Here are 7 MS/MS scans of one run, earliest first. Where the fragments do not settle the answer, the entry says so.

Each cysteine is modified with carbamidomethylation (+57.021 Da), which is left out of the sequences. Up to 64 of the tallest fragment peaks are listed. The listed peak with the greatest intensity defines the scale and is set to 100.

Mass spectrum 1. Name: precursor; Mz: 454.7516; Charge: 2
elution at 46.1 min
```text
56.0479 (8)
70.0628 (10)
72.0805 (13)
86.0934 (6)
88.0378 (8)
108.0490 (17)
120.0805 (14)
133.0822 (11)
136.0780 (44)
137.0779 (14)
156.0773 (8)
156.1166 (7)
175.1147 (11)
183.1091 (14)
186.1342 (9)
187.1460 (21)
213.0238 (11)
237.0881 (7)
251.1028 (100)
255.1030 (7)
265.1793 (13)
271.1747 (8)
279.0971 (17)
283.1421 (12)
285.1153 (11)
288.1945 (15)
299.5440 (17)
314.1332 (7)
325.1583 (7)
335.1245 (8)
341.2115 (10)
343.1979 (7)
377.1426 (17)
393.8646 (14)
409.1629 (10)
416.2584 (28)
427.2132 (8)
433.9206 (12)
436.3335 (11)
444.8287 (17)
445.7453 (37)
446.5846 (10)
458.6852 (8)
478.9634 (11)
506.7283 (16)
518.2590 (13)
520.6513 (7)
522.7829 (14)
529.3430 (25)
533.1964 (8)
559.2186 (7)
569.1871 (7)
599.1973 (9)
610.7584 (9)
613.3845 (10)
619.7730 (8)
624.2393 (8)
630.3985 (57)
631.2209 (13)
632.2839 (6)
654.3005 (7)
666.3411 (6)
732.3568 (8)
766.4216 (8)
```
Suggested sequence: unassigned
Precursor neutral mass: 907.489 Da

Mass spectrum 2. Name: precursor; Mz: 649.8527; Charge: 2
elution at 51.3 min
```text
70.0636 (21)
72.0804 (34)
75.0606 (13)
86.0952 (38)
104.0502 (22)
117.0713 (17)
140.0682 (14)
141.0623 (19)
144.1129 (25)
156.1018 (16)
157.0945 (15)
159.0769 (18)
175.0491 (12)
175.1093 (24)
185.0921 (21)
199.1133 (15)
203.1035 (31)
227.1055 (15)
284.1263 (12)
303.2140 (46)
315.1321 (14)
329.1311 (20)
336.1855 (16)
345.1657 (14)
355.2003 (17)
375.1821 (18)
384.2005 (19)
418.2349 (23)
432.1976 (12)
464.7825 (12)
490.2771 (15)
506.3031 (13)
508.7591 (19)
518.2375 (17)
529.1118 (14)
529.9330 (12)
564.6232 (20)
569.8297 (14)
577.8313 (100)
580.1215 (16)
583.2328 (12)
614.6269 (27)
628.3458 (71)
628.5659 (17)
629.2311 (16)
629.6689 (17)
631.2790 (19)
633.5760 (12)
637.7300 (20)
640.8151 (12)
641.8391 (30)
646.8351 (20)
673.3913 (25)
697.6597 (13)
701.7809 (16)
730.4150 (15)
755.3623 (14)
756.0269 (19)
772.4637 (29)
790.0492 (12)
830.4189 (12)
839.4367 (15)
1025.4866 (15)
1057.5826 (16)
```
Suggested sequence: unassigned
Precursor neutral mass: 1297.691 Da

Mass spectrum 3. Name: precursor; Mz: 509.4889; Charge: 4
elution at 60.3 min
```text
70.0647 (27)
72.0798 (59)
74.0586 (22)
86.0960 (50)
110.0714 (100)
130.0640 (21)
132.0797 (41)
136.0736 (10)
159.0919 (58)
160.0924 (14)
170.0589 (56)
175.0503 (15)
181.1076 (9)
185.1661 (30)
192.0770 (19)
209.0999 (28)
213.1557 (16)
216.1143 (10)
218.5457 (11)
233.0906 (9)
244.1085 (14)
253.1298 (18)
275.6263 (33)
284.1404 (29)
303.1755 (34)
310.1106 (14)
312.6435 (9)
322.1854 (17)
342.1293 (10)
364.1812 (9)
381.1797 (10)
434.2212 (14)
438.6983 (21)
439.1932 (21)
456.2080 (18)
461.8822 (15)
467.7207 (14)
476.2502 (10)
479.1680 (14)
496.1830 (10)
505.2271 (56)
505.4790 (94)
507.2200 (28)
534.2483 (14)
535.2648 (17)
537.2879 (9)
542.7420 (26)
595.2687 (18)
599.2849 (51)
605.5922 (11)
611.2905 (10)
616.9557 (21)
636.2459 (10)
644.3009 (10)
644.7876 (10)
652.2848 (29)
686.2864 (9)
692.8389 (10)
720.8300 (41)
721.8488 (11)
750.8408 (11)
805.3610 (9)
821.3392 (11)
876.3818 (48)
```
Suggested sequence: WDHGVGWLAHPDETMQR
Reliability: confident, 99%
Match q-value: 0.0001
Precursor neutral mass: 2033.926 Da
Order not shown by the fragments: D2-V5, P11-E13, Q16-R17
Fragment annotation: immonium P (70.06), immonium V (72.08), immonium T (74.06), immonium L/I (86.10), immonium H (110.07), immonium W (159.09), y3-NH3++ (209.10), internal GW-CO (216.11), internal GW (244.11), y2 (303.18), internal LAH (322.19), internal PDE (342.13), y3 (434.22), y7++ (438.70), y11+++ (461.88), parent-NH3++++ (505.23), parent-NH3++++ iso1 (505.48), y8++ (507.22), y4 (535.26), y9++ (542.74), b5 (595.27), y10++ (599.28), y16+++ (616.96), b6 (652.28), y12++ (720.83), b13++ (750.84), y7 (876.38)

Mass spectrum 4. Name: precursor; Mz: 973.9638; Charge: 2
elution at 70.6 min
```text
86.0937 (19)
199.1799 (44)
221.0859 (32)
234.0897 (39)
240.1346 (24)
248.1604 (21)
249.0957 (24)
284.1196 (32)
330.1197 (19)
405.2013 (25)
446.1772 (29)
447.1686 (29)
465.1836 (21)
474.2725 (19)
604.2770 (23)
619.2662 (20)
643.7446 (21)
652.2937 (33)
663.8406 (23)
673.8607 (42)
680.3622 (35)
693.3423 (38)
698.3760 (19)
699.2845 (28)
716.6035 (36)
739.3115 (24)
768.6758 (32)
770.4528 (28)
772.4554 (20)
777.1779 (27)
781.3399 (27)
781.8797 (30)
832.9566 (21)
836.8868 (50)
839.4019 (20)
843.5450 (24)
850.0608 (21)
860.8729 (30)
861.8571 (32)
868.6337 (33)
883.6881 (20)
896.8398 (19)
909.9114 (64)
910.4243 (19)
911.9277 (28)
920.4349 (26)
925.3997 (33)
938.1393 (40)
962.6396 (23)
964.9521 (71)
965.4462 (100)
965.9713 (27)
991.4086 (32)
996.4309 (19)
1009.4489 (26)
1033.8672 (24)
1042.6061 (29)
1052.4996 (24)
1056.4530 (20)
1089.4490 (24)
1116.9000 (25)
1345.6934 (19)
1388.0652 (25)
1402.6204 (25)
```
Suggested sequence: unknown
Precursor neutral mass: 1945.913 Da

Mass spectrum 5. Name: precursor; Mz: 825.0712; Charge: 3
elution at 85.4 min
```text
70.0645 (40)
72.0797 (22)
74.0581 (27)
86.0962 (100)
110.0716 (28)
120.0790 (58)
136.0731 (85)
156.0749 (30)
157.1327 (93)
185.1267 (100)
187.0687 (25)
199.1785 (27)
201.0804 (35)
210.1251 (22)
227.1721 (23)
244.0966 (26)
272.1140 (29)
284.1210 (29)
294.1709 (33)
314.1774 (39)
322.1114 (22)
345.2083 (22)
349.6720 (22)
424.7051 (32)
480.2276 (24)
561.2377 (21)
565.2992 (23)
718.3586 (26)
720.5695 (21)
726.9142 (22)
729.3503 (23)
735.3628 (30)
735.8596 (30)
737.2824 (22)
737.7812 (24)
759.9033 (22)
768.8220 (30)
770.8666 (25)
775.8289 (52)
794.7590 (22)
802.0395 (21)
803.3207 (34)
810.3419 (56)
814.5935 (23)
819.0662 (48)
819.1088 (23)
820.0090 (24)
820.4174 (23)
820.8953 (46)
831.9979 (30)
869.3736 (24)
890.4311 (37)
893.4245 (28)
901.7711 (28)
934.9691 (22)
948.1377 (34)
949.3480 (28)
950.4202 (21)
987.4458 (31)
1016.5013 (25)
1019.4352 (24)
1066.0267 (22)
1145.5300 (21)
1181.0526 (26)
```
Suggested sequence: LAEEYEVVAVDLDHPGFEVDAR
Reliability: possible, 50%
Also possible: anything else - possible, 50%
Precursor neutral mass: 2472.192 Da
Fragment annotation: immonium P (70.06), immonium V (72.08), immonium L/I (86.10), immonium H (110.07), immonium F (120.08), immonium Y (136.07), a2 (157.13), b2 (185.13), y6-H2O (718.36), y13++ (735.36), y13++ iso1 (735.86), y14++ (770.87), parent-H2O+++ (819.07), y15++ (820.42), y8 (890.43)

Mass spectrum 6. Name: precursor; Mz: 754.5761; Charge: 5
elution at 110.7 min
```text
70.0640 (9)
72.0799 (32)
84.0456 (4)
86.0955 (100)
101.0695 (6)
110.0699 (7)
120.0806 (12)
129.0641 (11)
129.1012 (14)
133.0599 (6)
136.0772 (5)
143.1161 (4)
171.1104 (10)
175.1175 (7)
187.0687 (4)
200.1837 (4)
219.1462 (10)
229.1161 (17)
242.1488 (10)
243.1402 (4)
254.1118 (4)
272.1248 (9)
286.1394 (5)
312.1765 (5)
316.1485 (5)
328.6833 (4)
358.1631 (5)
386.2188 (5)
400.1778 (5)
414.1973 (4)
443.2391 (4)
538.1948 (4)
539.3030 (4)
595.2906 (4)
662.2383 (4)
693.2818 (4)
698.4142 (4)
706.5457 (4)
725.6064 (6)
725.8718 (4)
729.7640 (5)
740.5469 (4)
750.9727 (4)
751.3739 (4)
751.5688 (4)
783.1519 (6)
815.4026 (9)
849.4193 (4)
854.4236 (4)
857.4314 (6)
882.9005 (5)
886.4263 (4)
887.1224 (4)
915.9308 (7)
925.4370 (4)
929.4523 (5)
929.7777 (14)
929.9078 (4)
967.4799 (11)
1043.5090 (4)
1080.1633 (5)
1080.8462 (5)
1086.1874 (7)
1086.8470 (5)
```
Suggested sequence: AGLDGVEDLLESIDADKVVITADHGEAFGEYNIHR
Reliability: probable, 90%
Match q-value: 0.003
Precursor neutral mass: 3767.844 Da
Order not shown by the fragments: A1-G2, D4-G5, E7-L10, I13-Y31, N32-I33
Fragment annotation: immonium V (72.08), immonium L/I (86.10), a2 (101.07), immonium H (110.07), immonium F (120.08), b2 (129.06), immonium Y (136.08), internal GL-CO (143.12), internal GL (171.11), y1 (175.12), internal DA (187.07), internal LD (229.12), b3 (242.15), internal DGV (272.12), internal GLD (286.14), y2 (312.18), internal SID (316.15), b5 (414.20), y4 (539.30), parent-H2O^5 (750.97), y23+++ (857.43), y24+++ (886.43), y25+++ (929.45), y29+++ (1086.19)

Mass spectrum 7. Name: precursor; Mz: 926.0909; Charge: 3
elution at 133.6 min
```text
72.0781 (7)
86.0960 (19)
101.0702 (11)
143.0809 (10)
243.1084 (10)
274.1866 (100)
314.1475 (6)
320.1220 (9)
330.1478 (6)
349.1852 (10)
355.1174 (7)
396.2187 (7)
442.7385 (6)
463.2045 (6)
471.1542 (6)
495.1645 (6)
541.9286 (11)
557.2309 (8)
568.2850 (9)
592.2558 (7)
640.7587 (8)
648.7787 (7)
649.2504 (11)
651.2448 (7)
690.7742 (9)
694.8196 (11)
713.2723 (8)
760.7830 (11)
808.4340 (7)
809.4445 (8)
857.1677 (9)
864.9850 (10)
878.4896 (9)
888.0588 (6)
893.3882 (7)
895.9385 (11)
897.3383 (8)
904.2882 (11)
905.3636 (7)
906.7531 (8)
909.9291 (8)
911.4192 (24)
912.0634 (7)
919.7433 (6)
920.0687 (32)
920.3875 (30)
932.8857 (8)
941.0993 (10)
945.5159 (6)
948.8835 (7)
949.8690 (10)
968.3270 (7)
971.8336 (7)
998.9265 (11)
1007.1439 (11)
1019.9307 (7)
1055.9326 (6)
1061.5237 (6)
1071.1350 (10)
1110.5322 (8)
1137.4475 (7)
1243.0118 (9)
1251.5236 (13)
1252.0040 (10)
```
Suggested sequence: no peptide assigned
Precursor neutral mass: 2775.251 Da

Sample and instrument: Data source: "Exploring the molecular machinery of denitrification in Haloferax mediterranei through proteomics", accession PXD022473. organism=Haloferax mediterranei ATCC 33500. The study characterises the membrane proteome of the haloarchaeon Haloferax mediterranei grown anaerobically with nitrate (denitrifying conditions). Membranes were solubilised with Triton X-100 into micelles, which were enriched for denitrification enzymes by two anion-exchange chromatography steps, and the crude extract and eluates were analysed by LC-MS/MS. Sample conditions: strain: R-4 (ATCC 33500); material: membrane fraction (detergent micelles); genotype: wild type; treatment: anaerobic with 50 mM nitrate (denitrifying); time: 6 days anaerobic incubation; medium: 20% salt water with 0.5% yeast extract; extract: Triton X-100 solubilised membrane proteins; method: reversed-phase peptide LC, positive ESI QTOF, Auto MS/MS. The enzyme used for digestion was trypsin. Peptide fragmentation: CID.